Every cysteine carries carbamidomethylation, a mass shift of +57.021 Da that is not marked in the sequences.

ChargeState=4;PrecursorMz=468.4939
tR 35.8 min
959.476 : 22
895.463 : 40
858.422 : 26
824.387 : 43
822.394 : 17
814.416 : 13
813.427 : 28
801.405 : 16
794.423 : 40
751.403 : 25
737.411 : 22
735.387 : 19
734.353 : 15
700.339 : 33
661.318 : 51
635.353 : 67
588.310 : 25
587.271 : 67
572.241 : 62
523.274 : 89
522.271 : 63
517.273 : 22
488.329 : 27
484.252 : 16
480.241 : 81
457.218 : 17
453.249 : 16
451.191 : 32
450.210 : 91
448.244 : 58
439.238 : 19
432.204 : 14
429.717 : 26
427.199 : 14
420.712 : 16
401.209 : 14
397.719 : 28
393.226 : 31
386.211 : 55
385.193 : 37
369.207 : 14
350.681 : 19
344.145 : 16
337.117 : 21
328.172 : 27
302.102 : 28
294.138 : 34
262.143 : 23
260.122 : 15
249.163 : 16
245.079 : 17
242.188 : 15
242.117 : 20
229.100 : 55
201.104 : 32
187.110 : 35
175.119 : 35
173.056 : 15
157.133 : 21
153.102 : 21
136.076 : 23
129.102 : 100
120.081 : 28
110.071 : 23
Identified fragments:
  175.119 y1 +R
  450.210 y3 +QM(+15.99)
  587.271 y4 +H
  294.138 y4²⁺
  350.681 y5²⁺ +L
  801.405 y6 +T
  401.209 y6²⁺
  858.422 y7 +G
  429.717 y7²⁺
  959.476 y8 +T
  480.241 y8²⁺
  242.188 b2 +LK
  813.427 b7
  517.273 b14³⁺
  432.204 y3-H2O
  523.274 y4-CH4SO
  262.143 y4-CH4SO²⁺
  737.411 y6-CH4SO
  369.207 y6-CH4SO²⁺
  794.423 y7-CH4SO
  397.719 y7-CH4SO²⁺
  420.712 y7-H2O²⁺
  448.244 y8-CH4SO²⁺
  453.249 b4-NH3
  895.463 b8-NH3
  260.122 internal TGT
  344.145 internal VED
  572.241 internal PMVED
  110.071 immonium H
Peptide call: LKPMVEDVTGTLHQM(+15.99)R, secure
Mods: oxidation on M15
Calculated monoisotopic mass: 1869.9441 Da
Intensity explained: 47%
Cleavages seen: 10 of 15
Residues whose order the peaks leave open: L1-K2, P3-D7

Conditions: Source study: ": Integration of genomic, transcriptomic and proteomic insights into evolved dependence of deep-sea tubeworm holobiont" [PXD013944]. The sample: organism: Paraescarpia echinospica with endosymbiont; material: trophosome; setting: deep-sea cold seep. Enzymatic digestion was performed using trypsin. The peptides were measured on LTQ Orbitrap.